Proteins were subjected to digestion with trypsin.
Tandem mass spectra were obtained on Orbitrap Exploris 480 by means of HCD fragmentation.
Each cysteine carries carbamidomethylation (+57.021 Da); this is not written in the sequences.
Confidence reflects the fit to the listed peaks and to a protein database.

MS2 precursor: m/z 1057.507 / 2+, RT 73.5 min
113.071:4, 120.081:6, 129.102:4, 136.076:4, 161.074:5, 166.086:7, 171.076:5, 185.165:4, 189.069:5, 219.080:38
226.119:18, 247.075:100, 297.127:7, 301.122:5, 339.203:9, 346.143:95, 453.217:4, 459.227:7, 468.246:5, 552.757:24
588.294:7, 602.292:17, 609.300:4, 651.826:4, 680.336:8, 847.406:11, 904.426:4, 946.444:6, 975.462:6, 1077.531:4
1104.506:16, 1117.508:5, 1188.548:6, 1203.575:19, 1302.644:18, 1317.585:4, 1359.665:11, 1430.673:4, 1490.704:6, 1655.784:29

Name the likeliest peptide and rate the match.
#1 DMVIPQLEAGNHGAEVVGMF	99%

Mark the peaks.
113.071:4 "?", 120.081:6 "imm. F", 129.102:4 "?", 136.076:4 "?", 161.074:5 "int. GM-CO", 166.086:7 "y1", 171.076:5 "?", 185.165:4 "?", 189.069:5 "int. GM", 219.080:38 "a2"
226.119:18 "int. PQ", 247.075:100 "b2", 297.127:7 "y2", 301.122:5 "?", 339.203:9 "int. IPQ", 346.143:95 "b3", 453.217:4 "y4", 459.227:7 "b4", 468.246:5 "int. PQLE", 552.757:24 "?"
588.294:7 "?", 602.292:17 "?", 609.300:4 "?", 651.826:4 "?", 680.336:8 "?", 847.406:11 "?", 904.426:4 "?", 946.444:6 "y9", 975.462:6 "?", 1077.531:4 "?"
1104.506:16 "?", 1117.508:5 "y11", 1188.548:6 "y12", 1203.575:19 "?", 1302.644:18 "?", 1317.585:4 "y13", 1359.665:11 "?", 1430.673:4 "y14", 1490.704:6 "?", 1655.784:29 "y16"